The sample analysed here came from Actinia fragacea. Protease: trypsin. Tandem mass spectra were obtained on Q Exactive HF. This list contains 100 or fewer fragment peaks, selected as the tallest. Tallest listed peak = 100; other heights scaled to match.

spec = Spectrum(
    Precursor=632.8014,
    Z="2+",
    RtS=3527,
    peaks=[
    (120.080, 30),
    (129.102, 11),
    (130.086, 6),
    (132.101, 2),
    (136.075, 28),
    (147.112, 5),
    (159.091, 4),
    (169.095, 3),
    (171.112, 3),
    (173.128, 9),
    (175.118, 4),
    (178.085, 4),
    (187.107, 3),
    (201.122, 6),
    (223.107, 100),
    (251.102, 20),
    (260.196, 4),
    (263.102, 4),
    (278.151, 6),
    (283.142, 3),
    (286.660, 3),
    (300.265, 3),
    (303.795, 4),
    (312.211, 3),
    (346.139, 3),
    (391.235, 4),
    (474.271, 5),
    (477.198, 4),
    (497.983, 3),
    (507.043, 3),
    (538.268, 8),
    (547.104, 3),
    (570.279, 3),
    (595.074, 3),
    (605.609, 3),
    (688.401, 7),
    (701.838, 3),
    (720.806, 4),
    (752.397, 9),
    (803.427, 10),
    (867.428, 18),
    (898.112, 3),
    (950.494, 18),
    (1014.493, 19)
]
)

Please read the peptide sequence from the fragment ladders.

Taking the precursor at m/z 632.8014 with its charge of 2+, we get a neutral mass of 1263.588 Da.

Reading from the C-terminal end, the y series starts at water plus a proton (19.018):
y1 147.112: +128.094 = K
y2 278.151: +131.039 = M
y3 391.235: +113.084 = L/I
y4 538.268: +147.033 = M(+15.99)
y6 752.397: +214.129 = a gap (could be L/I + T, in either order)
y7 867.428: +115.031 = D
y8 1014.493: +147.065 = F
MH+ exceeds the last y ion by 250.10, corresponding to a gap (could be S + Y, in either order)

These singly charged ions give only part of the sequence: (250.10 Da)FD(214.129 Da)M[Oxidation]LMK. Read L as L or I.

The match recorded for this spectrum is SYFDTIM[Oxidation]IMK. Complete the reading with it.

SY weighs 250.095, for the gap of 250.10.
TI weighs 214.132, for the gap of 214.129.
Whole peptide: calculated 1263.588 Da, measured 1263.588.

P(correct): 99%
Peak assignments: 147.11 (y1) | 278.15 (y2) | 391.24 (y3) | 538.27 (y4) | 752.40 (y6) | 867.43 (y7) | 1014.49 (y8) | 251.10 (b2) | 129.10 (y1-H2O) | 130.09 (y1-NH3) | 474.27 (y4-CH4SO) | 688.40 (y6-CH4SO) | 803.43 (y7-CH4SO) | 950.49 (y8-CH4SO) | 223.11 (a2) | 263.10 (int FD) | 477.20 (int DTIM[Oxidation]) | 120.08 (Imm-F) | 136.08 (Imm-Y)